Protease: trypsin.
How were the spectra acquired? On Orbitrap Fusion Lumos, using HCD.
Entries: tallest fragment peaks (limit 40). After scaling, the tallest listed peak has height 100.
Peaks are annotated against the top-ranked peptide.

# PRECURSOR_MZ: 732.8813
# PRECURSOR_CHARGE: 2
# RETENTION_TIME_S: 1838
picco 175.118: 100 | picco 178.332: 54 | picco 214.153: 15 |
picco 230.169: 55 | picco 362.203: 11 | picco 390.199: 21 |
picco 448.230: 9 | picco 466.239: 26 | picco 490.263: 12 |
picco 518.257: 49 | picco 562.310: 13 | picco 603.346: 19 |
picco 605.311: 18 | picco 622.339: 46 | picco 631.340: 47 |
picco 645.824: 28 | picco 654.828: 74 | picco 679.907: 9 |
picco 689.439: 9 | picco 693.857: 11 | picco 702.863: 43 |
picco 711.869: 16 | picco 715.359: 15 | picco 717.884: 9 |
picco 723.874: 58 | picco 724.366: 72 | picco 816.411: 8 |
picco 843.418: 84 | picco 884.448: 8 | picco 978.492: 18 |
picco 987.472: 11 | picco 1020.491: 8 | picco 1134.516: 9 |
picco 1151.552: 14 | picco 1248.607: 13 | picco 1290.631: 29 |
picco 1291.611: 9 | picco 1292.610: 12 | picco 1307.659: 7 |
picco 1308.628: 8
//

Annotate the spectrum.
175.118: y1 | 622.339: y5 | 390.199: b1 | 518.257: b2 | 631.340: b3 | 843.418: b5 | 987.472: b7 | 1290.631: b9 | 645.824: b9++ | 605.311: y5-NH3 | 816.411: y7-H2O | 362.203: a1 | 490.263: a2 | 603.346: a3 | 723.874: p-H2O++ | 724.366: p-NH3++ | 448.230: int GSFR | 230.169: tag ion

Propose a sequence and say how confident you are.
(tmt)-C(cam)QLPDGSFRR
Confidence in the match: very strong, 99%

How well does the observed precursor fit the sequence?
Taking 732.8826 as the calculated m/z, the error equals -1.8 ppm.

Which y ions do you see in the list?
y1 and y5.

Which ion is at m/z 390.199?
The peak at m/z 390.199 belongs to b1, i.e. the first residue (C), charge 1+.

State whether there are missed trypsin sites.
1 in total, after R9.